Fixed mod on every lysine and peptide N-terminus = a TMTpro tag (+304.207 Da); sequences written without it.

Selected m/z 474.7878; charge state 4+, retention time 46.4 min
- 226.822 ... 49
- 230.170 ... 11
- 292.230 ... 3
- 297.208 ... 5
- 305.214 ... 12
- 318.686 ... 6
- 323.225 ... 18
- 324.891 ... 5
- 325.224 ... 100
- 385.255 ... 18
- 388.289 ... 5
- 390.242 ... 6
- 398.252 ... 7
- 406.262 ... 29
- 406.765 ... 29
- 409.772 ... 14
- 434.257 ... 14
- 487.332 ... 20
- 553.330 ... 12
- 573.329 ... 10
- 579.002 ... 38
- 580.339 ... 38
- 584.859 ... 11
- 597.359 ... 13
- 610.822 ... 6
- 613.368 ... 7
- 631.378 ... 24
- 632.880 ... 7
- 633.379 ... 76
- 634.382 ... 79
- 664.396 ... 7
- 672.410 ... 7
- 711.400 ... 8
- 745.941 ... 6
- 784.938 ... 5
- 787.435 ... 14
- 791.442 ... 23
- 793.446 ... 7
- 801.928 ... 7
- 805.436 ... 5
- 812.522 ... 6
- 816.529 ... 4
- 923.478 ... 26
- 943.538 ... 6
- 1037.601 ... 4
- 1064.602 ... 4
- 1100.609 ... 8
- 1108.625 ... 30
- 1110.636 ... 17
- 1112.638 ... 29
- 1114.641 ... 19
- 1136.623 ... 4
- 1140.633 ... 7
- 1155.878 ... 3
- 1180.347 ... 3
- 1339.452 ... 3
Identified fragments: 305.214 [whole tag], 325.224 [y5³⁺], 385.255 [y3], 406.262 [b1], 487.332 [y5²⁺], 553.330 [b2], 584.859 [y7-NH3²⁺], 613.368 [y8-NH3²⁺], 672.410 [y9²⁺], 711.400 [b4], 745.941 [y10²⁺], 923.478 [b6]
Proposed sequence: TFTGPN[+0.9840]KRPLR - 98%
Mods: deamidation on N6 | Molecular formula: C73[13C]14H144N20[15N]4O22 | Calculated monoisotopic mass: 1895.1238 Da | Intensity explained: 27% | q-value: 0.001 | Source protein: DNA-directed RNA polymerase subunit beta' (rpoC, Q6MJ10) | Position in protein: 315-325 | Neutral mass: 1895.122 Da | Residues whose order the peaks leave open: T3-G4, P5-N6, K7-R8, P9-R11

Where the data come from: The digestion used trypsin. The instrument was Orbitrap Fusion Lumos.